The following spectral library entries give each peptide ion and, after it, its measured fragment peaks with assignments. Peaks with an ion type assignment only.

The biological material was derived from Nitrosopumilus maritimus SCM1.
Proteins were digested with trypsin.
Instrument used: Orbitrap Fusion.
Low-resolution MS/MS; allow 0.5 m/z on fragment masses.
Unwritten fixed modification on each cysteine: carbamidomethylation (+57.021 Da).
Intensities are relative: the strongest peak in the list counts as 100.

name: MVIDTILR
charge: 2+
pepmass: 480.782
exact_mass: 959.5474
mz: [158.14,175.17,203.18,231.16,271.19,288.28,401.34,502.38,599.46,617.42,618.45,712.48,730.50,731.48,829.58,830.53]
ab: [25,8,90,31,4,4,3,32,4,49,14,3,100,46,16,9]
annotation: ["y1-17","y1","a2","b2","y2-17","y2","y3","y4","y5-18","y5","y5 iso1","y6-18","y6","y6 iso1","y7","y7 iso1"]
Chance of being right: 99%

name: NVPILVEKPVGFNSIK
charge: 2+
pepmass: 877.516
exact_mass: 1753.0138
mz: [147.13,186.12,214.09,242.14,311.20,424.24,461.36,537.41,665.35,666.00,722.48,764.44,770.97,861.48,862.54,868.62,989.61,990.60,1118.67,1119.64,1200.73,1217.71,1218.82,1330.80,1540.97,1541.96]
ab: [7,29,10,23,5,5,5,10,4,8,5,4,100,40,19,7,17,8,28,8,4,22,10,8,19,19]
annotation: ["y1","a2","b2","y2-18","b3","b4","y4","b5","y6","y12^2+","y13^2+","y7","y14^2+","y8","y8 iso1","p-18^2+","y9","b9","y10","y10 iso1","y11-17","y11","y11 iso1","y12","y14","y14 iso1"]
Chance of being right: 99%

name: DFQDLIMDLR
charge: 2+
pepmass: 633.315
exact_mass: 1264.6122
mz: [120.11,175.18,235.22,263.16,271.23,288.26,373.16,385.27,391.25,403.32,404.25,488.26,489.20,493.32,506.27,507.26,517.31,534.38,535.30,591.36,619.30,620.37,647.42,648.36,760.51,761.49,875.55,876.52,986.54,987.56,1003.59,1004.55]
ab: [25,19,100,21,4,100,7,7,14,21,4,5,6,17,27,6,4,70,12,5,10,5,73,18,47,20,90,40,16,9,32,19]
annotation: ["immonium F","y1","a2","b2","y2-17","y2","b3-18","y3-18","b3","y3","y3 iso1","b4-18","b4-17","y8-18^2+","b4","b4 iso1","y4-17","y4","y4 iso1","a5","b5","b5 iso1","y5","y5 iso1","y6","y6 iso1","y7","y7 iso1","y8-17","y8-17 iso1","y8","y8 iso1"]
Chance of being right: 99%